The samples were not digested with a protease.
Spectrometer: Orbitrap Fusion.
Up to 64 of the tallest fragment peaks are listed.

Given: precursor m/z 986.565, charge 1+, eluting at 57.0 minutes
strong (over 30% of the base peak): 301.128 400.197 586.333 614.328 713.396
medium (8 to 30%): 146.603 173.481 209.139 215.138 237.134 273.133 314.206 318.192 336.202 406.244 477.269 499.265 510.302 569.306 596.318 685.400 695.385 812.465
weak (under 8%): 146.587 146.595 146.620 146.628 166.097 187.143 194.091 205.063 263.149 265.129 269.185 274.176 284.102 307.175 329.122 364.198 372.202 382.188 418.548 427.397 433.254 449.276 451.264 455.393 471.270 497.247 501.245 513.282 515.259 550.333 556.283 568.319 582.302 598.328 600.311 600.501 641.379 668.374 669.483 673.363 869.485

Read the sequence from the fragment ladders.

Precursor (1+) at m/z 986.565: neutral mass 985.558 Da.

y series, read from the C-terminus, beginning at water plus a proton (19.018):
y? 274.176: +255.158 = a gap that may be R + V (this step gives no order)
y? 510.302: +236.126 = a gap that may be H + V (this step gives no order)
y? 673.363: +163.061 = Y
What is left from the last y ion to MH+: 313.20 = a stretch that the mass alone does not identify

We read the b series from the N-terminus, starting from a proton (1.007):
b2 215.138: +214.131 = a gap that may be L/I + T (this step gives no order)
b3 314.206: +99.068 = V
b4 477.269: +163.063 = Y
b5 614.328: +137.059 = H
b6 713.396: +99.068 = V
b7 812.465: +99.069 = V
b8 869.485: +57.020 = G
Mass difference, last b ion to MH+ minus H2O: 99.07 = V

The steps fix <214.131>VYHVVGV, where a mass stands for residues that they leave open.

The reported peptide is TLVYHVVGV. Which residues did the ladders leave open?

- TL: calculated 214.132, observed 214.131
Its calculated mass is 985.560 Da, and the precursor gives 985.558.

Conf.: almost certain
Peak annotations:
187.143	a2
209.139	internal HV-CO
215.138	b2
237.134	internal HV
273.133	internal YH-CO
274.176	y3
301.128	internal YH
314.206	b3
336.202	internal HVV
400.197	internal VYH
449.276	a4
477.269	b4
499.265	internal VYHV
510.302	y5
513.282	internal LVYH
586.333	a5
596.318	b5-H2O
614.328	b5
673.363	y6
685.400	a6
695.385	b6-H2O
713.396	b6
812.465	b7
869.485	b8